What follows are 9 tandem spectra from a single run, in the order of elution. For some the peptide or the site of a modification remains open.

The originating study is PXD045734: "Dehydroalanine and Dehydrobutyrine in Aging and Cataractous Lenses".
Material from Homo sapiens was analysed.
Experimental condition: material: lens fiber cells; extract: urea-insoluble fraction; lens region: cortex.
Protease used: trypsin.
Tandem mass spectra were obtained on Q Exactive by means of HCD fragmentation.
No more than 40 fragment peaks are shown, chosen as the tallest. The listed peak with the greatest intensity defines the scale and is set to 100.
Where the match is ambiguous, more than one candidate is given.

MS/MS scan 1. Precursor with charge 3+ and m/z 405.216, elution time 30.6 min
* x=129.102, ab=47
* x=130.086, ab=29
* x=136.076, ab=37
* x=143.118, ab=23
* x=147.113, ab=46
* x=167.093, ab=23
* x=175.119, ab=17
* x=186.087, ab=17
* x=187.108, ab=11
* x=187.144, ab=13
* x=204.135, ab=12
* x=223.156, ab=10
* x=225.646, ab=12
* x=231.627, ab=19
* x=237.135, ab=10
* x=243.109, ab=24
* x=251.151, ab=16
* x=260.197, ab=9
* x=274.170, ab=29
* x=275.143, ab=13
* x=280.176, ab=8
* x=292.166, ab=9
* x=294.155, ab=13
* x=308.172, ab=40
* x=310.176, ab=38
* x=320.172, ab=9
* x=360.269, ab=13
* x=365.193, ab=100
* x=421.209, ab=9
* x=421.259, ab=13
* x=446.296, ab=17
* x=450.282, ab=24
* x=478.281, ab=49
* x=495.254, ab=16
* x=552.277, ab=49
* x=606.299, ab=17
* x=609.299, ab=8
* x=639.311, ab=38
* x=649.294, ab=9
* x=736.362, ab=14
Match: (+57.02)-AVHLPSGGQYK
Probability correct: 65%
Not ruled out: AVH(+57.02)LPSGGQYK, probability 10%; other, probability 25%
Localization is not certain.
Peak annotations (first sequence): 147.113 is y1, 310.176 is y2, 495.254 is y4, 552.277 is y5, 639.311 is y6, 736.362 is y7, 365.193 is b3, 478.281 is b4, 129.102 is y1-H2O, 130.086 is y1-NH3, 292.166 is y2-H2O, 421.209 is y3-NH3, 450.282 is a4, 186.087 is internal GQ, 223.156 is internal HL-CO, 237.135 is internal VH, 243.109 is internal GGQ, 251.151 is internal HL, 136.076 is immonium Y

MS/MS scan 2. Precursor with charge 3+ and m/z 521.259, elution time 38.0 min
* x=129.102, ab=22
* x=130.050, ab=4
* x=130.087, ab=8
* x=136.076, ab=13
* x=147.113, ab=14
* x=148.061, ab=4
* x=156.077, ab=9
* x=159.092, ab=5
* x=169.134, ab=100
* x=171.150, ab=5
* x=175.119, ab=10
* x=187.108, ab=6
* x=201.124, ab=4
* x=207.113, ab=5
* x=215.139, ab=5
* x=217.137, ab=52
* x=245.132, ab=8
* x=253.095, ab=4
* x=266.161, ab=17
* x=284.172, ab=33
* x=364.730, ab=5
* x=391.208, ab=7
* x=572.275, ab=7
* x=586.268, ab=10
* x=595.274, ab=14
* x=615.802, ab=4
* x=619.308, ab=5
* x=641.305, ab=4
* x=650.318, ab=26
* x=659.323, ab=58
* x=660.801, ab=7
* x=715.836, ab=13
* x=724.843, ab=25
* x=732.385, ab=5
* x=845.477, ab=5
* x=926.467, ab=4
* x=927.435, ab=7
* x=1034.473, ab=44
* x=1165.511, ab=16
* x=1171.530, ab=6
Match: LMSFRPIC(+57.02)SAN(+0.98)HK
Probability correct: 95%
Peak annotations: 147.113 is y1, 284.172 is y2, 927.435 is y8, 615.802 is y10++, 659.323 is y11++, 724.843 is y12++, 245.132 is b2, 732.385 is b6, 845.477 is b7, 129.102 is y1-H2O, 130.087 is y1-NH3, 266.161 is y2-H2O, 650.318 is y11-H2O++, 715.836 is y12-H2O++, 217.137 is a2, 253.095 is internal N(+0.98)H, 391.208 is internal SFR

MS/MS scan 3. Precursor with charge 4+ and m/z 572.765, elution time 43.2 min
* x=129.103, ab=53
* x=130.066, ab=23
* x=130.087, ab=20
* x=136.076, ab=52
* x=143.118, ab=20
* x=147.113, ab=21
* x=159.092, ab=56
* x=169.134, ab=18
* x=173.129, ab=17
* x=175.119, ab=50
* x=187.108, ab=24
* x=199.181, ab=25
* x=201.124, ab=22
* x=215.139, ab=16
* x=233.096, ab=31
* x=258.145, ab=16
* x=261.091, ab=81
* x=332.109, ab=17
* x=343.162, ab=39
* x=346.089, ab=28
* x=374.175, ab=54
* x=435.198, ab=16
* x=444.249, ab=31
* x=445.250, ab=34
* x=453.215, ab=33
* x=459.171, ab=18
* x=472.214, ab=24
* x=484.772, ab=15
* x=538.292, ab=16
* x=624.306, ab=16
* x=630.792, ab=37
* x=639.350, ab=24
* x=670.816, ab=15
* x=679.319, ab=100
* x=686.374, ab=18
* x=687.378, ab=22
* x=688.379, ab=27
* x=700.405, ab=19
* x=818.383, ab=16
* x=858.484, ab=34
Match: MEIIDDDVPSFHAH(+57.02)GYQEK
Probability correct: 35%
Not ruled out: other, probability 65%
Peak annotations: 147.113 is y1, 624.306 is y5, 818.383 is y6, 630.792 is y10++, 679.319 is y11++, 453.215 is y11+++, 261.091 is b2, 374.175 is b3, 129.103 is y1-H2O, 130.087 is y1-NH3, 258.145 is y2-H2O, 233.096 is a2, 346.089 is internal DDD, 459.171 is internal IDDD, 136.076 is immonium Y

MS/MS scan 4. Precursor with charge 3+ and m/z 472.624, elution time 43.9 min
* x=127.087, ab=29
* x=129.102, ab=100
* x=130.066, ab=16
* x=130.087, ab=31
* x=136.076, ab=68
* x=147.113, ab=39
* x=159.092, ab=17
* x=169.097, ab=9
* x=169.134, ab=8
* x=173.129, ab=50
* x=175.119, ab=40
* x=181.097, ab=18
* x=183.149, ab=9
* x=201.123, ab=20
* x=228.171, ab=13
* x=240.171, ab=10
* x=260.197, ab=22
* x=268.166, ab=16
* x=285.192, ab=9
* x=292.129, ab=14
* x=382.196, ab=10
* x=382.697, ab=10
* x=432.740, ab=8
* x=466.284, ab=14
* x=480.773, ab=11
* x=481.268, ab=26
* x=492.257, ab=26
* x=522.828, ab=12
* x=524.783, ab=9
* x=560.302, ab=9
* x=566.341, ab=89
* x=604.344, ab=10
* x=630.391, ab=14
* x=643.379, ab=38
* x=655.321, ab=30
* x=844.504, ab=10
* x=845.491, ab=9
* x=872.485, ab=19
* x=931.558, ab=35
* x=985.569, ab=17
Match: (+43.01)-LKSISERLSVLK
Probability correct: 25%
Not ruled out: LK(+43.01)SISERLSVLK, probability 10%; other, probability 65%
Localization is not certain.
Peak annotations (first sequence): 147.113 is y1, 260.197 is y2, 931.558 is y8, 466.284 is y8++, 522.828 is y9++, 566.341 is y10++, 630.391 is y11++, 285.192 is b2, 130.087 is y1-NH3, 268.166 is b2-NH3, 129.102 is a1, 173.129 is internal SI-CO, 201.123 is internal SI

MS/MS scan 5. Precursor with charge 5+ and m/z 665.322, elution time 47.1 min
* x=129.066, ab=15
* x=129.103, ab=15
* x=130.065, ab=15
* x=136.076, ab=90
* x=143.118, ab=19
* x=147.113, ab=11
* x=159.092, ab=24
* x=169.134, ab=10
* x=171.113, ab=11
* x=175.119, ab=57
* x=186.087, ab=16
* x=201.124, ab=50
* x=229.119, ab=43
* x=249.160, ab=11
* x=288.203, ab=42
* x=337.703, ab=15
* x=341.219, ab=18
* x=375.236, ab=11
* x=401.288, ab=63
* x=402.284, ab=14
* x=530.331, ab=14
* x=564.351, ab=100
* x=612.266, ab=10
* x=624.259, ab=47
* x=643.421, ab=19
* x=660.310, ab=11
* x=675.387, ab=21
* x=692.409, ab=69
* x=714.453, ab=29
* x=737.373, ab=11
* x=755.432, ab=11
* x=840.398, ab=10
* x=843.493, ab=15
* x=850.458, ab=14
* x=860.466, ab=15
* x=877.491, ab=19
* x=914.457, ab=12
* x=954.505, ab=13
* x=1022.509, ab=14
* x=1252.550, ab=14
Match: CNSIRVESGCWM(+15.99)LYERPNYQGQQYLLR
Probability correct: 75%
Not ruled out: CNSIRVESGCW(+15.99)MLYERPNYQGQQYLLR, probability 15%
Localization is not certain.
Peak annotations (first sequence): 175.119 is y1, 288.203 is y2, 401.288 is y3, 564.351 is y4, 692.409 is y5, 877.491 is y7, 914.457 is y14++, 675.387 is y5-NH3, 860.466 is y7-NH3, 186.087 is internal QG, 201.124 is internal SI, 229.119 is internal VE, 136.076 is immonium Y, 159.092 is immonium W

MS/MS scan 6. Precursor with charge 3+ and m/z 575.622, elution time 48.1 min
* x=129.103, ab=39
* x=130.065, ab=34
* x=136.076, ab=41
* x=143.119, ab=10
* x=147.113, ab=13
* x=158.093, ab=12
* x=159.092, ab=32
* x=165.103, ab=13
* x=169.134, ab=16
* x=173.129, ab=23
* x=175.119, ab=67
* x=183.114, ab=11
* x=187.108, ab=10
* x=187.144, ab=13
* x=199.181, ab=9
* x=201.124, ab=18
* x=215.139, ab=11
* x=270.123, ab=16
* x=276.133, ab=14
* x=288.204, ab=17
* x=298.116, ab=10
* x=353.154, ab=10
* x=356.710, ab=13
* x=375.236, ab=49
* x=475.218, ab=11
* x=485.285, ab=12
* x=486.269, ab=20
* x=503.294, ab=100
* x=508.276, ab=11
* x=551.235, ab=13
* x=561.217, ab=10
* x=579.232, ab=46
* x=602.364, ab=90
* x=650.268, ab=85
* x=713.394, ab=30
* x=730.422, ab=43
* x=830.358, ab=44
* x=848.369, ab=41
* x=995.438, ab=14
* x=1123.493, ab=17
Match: E(-18.01)WGSHAPTFQVQSIR
Probability correct: 55%
Not ruled out: EWGS(-18.01)HAPTFQVQSIR, probability 25%; other, probability 20%
Localization is not certain.
Peak annotations (first sequence): 175.119 is y1, 288.204 is y2, 375.236 is y3, 503.294 is y4, 602.364 is y5, 730.422 is y6, 298.116 is b2, 579.232 is b5, 650.268 is b6, 848.369 is b8, 995.438 is b9, 1123.493 is b10, 158.093 is y1-NH3, 485.285 is y4-H2O, 486.269 is y4-NH3, 713.394 is y6-NH3, 356.710 is y6-H2O++, 561.217 is b5-H2O, 830.358 is b8-H2O, 270.123 is a2, 551.235 is a5, 173.129 is internal SI-CO, 183.114 is internal SI-H2O, 201.124 is internal SI, 276.133 is internal FQ, 353.154 is internal GSHA, 159.092 is immonium W

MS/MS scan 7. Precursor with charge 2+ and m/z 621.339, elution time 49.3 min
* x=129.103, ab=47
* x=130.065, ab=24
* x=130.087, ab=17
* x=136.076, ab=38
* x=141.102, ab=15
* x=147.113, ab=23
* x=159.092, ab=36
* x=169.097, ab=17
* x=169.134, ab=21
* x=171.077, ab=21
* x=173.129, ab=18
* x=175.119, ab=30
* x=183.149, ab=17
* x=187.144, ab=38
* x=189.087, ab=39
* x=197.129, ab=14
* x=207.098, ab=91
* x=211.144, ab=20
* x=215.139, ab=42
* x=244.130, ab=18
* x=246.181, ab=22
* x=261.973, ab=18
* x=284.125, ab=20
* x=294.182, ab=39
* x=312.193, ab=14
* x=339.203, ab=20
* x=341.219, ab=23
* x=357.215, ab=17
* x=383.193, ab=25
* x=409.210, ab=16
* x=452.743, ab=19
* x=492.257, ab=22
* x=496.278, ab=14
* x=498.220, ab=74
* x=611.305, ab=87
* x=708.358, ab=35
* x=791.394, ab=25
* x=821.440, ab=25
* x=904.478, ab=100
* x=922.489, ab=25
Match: IPADVDPLTITS
Probability correct: 99%
Peak annotations: 207.098 is y2, 211.144 is b2, 496.278 is b5, 611.305 is b6, 708.358 is b7, 821.440 is b8, 922.489 is b9, 189.087 is y2-H2O, 904.478 is b9-H2O, 183.149 is a2, 284.125 is internal PAD, 294.182 is internal PLT-H2O, 312.193 is internal PLT, 383.193 is internal PADV, 498.220 is internal PADVD

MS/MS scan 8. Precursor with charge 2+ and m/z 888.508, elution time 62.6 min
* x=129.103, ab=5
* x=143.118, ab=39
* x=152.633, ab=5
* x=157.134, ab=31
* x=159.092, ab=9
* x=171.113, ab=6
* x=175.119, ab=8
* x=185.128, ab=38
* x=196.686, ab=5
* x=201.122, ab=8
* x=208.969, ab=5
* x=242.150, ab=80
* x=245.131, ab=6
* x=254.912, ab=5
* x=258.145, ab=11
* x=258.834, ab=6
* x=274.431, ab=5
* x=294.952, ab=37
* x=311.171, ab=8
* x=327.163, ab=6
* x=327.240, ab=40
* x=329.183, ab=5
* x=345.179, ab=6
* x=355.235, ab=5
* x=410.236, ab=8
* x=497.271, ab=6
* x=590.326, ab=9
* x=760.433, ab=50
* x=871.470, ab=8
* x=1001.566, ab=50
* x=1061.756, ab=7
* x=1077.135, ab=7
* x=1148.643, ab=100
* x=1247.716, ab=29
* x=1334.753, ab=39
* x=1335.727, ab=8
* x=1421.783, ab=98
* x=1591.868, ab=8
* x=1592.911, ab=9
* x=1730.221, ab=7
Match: ALGISSVFLQGLRSSGLA
Probability correct: 99%
Peak annotations: 590.326 is y6, 760.433 is y8, 1001.566 is y10, 1148.643 is y11, 1247.716 is y12, 1334.753 is y13, 1421.783 is y14, 1591.868 is y16, 185.128 is b2, 242.150 is b3, 355.235 is b4, 329.183 is y4-H2O, 871.470 is y9-NH3, 157.134 is a2, 327.240 is a4, 143.118 is internal LG-CO, 171.113 is internal LG, 201.122 is internal IS, 258.145 is internal GIS, 345.179 is internal GISS

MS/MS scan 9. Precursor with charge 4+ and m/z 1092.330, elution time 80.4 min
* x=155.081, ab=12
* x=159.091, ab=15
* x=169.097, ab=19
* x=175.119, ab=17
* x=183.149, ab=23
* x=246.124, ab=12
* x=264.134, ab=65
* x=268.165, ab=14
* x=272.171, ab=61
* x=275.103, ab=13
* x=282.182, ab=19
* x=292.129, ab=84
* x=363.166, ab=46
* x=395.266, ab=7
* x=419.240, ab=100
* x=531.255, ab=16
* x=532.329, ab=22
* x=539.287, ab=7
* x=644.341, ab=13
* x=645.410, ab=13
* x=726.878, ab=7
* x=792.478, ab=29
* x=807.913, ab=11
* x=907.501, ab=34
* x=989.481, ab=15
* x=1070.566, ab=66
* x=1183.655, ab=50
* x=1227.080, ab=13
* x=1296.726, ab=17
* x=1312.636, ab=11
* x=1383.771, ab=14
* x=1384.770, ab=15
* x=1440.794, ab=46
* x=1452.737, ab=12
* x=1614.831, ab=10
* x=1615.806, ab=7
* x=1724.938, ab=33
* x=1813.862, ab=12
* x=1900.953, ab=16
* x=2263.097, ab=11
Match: (+57.02)-SFAPAILTGNFTNHWVYWVGPIIGGGLGSLLYDFLLFPR
Probability correct: 35%
Not ruled out: other, probability 65%
Peak annotations: 175.119 is y1, 272.171 is y2, 419.240 is y3, 532.329 is y4, 645.410 is y5, 792.478 is y6, 907.501 is y7, 1070.566 is y8, 1183.655 is y9, 1296.726 is y10, 1383.771 is y11, 1440.794 is y12, 1724.938 is y16, 292.129 is b2, 363.166 is b3, 531.255 is b5, 644.341 is b6, 264.134 is a2, 155.081 is internal GP, 169.097 is internal AP, 268.165 is internal GPI, 282.182 is internal PAI, 395.266 is internal PAIL, 159.091 is immonium W, 1384.770 is y11 iso1